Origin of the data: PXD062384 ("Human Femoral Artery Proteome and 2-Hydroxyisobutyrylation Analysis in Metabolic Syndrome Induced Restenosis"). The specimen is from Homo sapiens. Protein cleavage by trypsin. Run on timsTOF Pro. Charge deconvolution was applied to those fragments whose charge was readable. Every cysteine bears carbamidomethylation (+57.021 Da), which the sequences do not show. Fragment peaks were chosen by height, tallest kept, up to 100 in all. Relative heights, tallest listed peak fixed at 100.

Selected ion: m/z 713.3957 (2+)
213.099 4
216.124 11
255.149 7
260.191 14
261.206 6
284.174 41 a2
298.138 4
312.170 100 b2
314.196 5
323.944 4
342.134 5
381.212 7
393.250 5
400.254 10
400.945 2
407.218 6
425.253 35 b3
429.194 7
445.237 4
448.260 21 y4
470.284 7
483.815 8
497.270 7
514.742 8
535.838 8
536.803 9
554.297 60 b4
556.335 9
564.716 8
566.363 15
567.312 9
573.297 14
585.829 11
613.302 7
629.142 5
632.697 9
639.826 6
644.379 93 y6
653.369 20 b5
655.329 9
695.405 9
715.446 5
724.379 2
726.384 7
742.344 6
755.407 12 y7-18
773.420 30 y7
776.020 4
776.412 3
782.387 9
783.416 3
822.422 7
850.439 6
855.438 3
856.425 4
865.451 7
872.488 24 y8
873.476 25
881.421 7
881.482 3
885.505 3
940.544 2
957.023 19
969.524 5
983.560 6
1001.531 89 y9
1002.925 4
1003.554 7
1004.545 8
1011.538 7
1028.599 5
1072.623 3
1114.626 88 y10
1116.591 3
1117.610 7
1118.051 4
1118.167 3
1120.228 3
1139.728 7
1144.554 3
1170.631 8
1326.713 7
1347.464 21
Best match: [+26.0157]-VWLEVEPVGMLK 85%
Theoretical neutral mass: 1424.7738 Da
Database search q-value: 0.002